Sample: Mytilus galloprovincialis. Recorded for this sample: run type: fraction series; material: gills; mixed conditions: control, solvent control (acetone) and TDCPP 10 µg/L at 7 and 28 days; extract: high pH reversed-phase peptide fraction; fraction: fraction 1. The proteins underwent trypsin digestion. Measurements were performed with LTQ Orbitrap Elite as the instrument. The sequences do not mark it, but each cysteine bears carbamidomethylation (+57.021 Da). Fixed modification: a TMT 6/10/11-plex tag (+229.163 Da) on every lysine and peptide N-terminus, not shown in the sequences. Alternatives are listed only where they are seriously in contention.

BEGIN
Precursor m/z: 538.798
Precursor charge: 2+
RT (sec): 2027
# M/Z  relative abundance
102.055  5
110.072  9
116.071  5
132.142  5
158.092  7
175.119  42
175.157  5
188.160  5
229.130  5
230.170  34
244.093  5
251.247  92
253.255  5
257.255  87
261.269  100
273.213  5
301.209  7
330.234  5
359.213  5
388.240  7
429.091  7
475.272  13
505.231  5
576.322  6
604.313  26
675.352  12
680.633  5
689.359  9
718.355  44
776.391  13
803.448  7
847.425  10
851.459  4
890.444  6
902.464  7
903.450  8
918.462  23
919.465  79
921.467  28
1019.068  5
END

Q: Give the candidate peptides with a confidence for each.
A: ASSENIAR (confidence 99%)

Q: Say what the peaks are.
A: {"b5": 718.355, "y1": 175.119, "whole tag": 230.170, "b4": 604.313, "y7": 776.391, "b3": 475.272, "y6": 689.359, "b1": 301.209, "b2": 388.240, "y1-NH3": 158.092, "a4": 576.322, "y2-NH3": 229.130, "imm. E": 102.055, "a1": 273.213}

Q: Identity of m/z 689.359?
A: The m/z 689.359 peak is y6, meaning the last 6 residues (SENIAR), charge 1+.